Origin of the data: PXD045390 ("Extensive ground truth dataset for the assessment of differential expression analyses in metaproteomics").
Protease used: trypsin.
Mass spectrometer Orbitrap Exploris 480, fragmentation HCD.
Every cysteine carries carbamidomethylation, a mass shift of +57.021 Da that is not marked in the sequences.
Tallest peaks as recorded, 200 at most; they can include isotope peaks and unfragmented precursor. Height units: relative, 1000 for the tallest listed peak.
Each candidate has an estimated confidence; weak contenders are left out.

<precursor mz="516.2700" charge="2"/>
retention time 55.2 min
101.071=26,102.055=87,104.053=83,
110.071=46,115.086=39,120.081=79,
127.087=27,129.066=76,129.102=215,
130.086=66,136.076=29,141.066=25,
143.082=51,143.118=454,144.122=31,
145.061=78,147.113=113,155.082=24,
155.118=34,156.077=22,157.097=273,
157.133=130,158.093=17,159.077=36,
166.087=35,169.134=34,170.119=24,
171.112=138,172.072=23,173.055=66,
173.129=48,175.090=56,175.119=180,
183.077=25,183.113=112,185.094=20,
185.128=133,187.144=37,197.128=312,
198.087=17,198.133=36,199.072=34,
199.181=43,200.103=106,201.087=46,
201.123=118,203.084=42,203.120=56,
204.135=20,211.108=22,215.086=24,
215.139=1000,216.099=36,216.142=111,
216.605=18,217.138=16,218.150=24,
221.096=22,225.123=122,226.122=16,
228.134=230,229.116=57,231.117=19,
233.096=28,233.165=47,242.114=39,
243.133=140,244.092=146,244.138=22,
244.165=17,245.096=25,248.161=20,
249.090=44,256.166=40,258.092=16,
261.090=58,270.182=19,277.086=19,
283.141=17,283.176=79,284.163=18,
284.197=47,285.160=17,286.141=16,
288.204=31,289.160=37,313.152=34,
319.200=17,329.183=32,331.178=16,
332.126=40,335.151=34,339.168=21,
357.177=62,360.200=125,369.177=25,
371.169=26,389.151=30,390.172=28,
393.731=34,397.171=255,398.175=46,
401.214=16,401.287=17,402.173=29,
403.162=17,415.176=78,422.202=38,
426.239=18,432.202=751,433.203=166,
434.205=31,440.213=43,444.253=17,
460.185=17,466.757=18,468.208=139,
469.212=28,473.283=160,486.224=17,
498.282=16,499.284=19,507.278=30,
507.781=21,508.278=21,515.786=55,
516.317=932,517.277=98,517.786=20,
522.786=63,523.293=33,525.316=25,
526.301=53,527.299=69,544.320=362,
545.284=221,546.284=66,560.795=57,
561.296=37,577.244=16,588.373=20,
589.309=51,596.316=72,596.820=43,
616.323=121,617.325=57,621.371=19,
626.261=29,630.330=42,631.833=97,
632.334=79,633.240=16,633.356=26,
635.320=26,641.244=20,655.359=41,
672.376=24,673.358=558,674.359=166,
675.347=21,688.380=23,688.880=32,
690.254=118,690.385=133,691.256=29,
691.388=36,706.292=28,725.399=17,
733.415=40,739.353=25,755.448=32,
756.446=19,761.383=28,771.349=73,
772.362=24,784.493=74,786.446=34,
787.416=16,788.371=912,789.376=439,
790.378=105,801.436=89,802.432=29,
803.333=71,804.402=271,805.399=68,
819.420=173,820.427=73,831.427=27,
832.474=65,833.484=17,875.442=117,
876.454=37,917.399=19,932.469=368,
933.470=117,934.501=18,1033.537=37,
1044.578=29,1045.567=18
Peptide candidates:
1. VGAMEAIANR, 99%
Chemical formula: C42H74N14O14S
Source protein: Aldo-keto reductase (RL0520, Q1MLZ0)
Protein positions: 262-271
Observed mass: 1030.525 Da
Residues the ladder does not order: none
Fragment ions:
mz,ion
673.358,y6+
932.469,y9+
544.320,y5+
157.097,b2+
804.402,y7+
228.134,b3+
129.102,a2+
175.119,y1+
674.359,y6+ 13C
473.283,y4+
360.200,y3+
875.442,y8+
933.470,y9+ 13C
102.055,E immonium
104.053,M immonium
527.299,y5-NH3+
805.399,y7+ 13C
655.359,y6-H2O+
256.166,internal AIA
332.126,internal AME
289.160,y2+
389.151,internal GAME
403.162,internal AMEA
158.093,y1-NH3+
Probable second peptide in the scan: GIIAASTLEGGKETAK (3+), giving y1+ 147.113, b2+ 171.112, y2+ 218.150, b3+ 284.197, y3+ 319.200, y6+ 633.356, y8+ 819.420